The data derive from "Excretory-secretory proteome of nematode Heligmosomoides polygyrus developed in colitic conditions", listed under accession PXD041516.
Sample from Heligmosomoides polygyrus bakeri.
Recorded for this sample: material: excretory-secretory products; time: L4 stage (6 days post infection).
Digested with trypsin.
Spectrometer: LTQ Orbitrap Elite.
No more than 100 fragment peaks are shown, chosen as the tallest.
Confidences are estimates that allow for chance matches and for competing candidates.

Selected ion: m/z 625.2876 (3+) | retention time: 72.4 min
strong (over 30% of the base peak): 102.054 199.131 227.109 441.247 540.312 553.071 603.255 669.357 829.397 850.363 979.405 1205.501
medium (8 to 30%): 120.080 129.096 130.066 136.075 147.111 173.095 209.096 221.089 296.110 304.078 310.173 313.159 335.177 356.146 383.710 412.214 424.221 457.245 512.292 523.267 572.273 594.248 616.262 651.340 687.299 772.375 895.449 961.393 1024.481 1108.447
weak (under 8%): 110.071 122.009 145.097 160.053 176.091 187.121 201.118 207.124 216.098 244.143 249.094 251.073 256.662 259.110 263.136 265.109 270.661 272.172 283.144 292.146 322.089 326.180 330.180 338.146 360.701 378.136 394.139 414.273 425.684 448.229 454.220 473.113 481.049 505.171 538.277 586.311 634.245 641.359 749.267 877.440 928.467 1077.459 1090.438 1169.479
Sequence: KPSQVEPEEYDDFYK
Conf.: 99%
PTMs: none
Chemical formula: C85H120N18O30
Theoretical neutral mass: 1872.8418 Da
Precursor mass error: -0.4 ppm
Explained intensity: 59%
Bond coverage: 11 of 14
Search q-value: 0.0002
Observed mass: 1872.841 Da
Order not fixed by the main ion series: K1-Q4
Fragment annotation: 102.054 [E immonium]; 120.080 [F immonium]; 136.075 [Y immonium]; 147.111 [y1]; 216.098 [int. SQ]; 270.661 [b5²⁺]; 310.173 [y2]; 326.180 [b6-H2O²⁺]; 356.146 [int. EPE]; 383.710 [b7²⁺]; 424.221 [b4-NH3]; 425.684 [y6²⁺]; 441.247 [b4]; 448.229 [b8²⁺]; 457.245 [y3]; 540.312 [b5]; 572.273 [y4]; 594.248 [y9-H2O²⁺]; 603.255 [y9²⁺]; 641.359 [a6]; 651.340 [b6-H2O]; 669.357 [b6]; 687.299 [y5]; 749.267 [int. PEEYDD]; 850.363 [y6]; 877.440 [b8-H2O]; 895.449 [b8]; 961.393 [y7-H2O]; 979.405 [y7]; 1090.438 [y8-H2O]; 1108.447 [y8]; 1205.501 [y9]